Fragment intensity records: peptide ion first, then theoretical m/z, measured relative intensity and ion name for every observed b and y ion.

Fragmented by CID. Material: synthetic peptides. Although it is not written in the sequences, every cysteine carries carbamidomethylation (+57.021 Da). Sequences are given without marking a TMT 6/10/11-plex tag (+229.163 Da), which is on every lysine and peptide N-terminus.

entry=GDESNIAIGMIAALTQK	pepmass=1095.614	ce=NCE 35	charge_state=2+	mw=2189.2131
m/e	rel_int	Ion
376.276	0.13	y1
402.219	0.18	b2
504.334	0.10	y2
531.261	0.12	b3
605.382	0.30	y3
618.293	0.06	b4
718.466	0.29	y4
732.336	0.52	b5
789.503	0.28	y5
845.420	0.63	b6
860.540	0.55	y6
916.457	0.89	b7
952.522	0.03	y16 2+
973.624	0.27	y7
1029.541	0.78	b8
1086.563	0.12	b9
1104.665	0.07	y8
1161.686	1.00	y9
1217.603	0.30	b10
1274.770	0.37	y10
1330.687	0.34	b11
1345.807	0.52	y11
1401.724	0.22	b12
1458.891	0.11	y12
1472.762	0.18	b13
1572.934	0.05	y13
1585.846	0.15	b14
1659.967	0.12	y14
1686.893	0.05	b15
1789.009	0.09	y15
1814.952	0.04	b16

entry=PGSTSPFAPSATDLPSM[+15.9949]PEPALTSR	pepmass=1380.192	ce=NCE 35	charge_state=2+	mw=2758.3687
m/e	rel_int	Ion
471.276	0.04	b3
572.324	0.07	b4
644.373	0.25	y6
659.356	0.21	b5
870.468	0.18	y8
903.477	0.25	b7
974.514	0.57	b8
1158.599	0.04	b10
1201.588	0.18	y11
1229.636	0.07	b11
1314.672	0.46	y12
1330.684	0.14	b12
1445.711	1.00	b13
1530.747	0.04	y14
1558.795	0.32	b14
1742.880	0.04	b16
1785.869	0.18	y17
1889.915	0.04	b17

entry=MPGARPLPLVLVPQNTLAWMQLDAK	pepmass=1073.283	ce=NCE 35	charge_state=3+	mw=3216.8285
m/e	rel_int	Ion
361.211	0.10	b1
371.715	0.02	b5 2+
376.276	0.20	y1
447.313	0.24	y2
458.263	0.05	b2
476.784	0.05	b7 2+
515.285	0.02	b3
525.310	0.05	b8 2+
562.340	0.22	y3
581.852	0.12	b9 2+
586.322	0.07	b4
631.386	0.37	b10 2+
652.865	0.05	y9 2+
675.424	0.17	y4
687.928	1.00	b11 2+
703.389	0.07	y10 2+
737.462	0.54	b12 2+
742.423	0.10	b5
760.411	0.10	y11 2+
803.482	0.29	y5
824.440	0.10	y12 2+
839.476	0.17	b6
850.018	0.15	b14 2+
872.966	0.44	y13 2+
907.040	0.15	b15 2+
922.501	0.12	y14 2+
934.523	0.54	y6
952.560	0.07	b7
957.563	0.34	b16 2+
979.043	0.17	y15 2+
1014.105	0.44	b17 2+
1028.577	0.34	y16 2+
1049.613	0.68	b8
1085.119	0.10	y17 2+
1120.602	0.63	y7
1133.645	0.05	y18 2+
1142.664	0.46	b19 2+
1162.697	0.07	b9
1190.187	0.02	y19 2+
1191.639	0.32	y8
1208.184	0.32	b20 2+
1238.714	0.02	y20 2+
1261.765	0.17	b10
1272.213	0.15	b21 2+
1304.723	0.15	y9
1316.764	0.07	y21 2+
1328.755	0.22	b22 2+
1374.849	0.15	b11
1380.793	0.02	y23 2+
1386.269	0.12	b23 2+
1405.771	0.12	y10
1421.787	0.05	b24 2+
1429.320	0.10	y24 2+
1473.918	0.71	b12
1519.814	0.07	y11
1647.873	0.02	y12
1744.925	0.46	y13

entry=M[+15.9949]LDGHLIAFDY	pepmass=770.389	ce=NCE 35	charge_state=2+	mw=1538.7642
m/e	rel_int	Ion
297.108	0.05	y2
377.206	0.02	b1
400.202	0.27	b5 2+
444.177	0.04	y3
456.744	0.43	b6 2+
513.286	0.48	b7 2+
515.214	0.06	y4
548.805	1.00	b8 2+
605.317	0.11	b3
622.339	0.27	b9 2+
628.298	0.06	y5
662.338	0.03	b4
679.852	0.79	b10 2+
741.382	0.12	y6
799.397	0.11	b5
912.481	0.16	b6
935.462	0.05	y8
1025.565	0.28	b7
1096.602	0.07	b8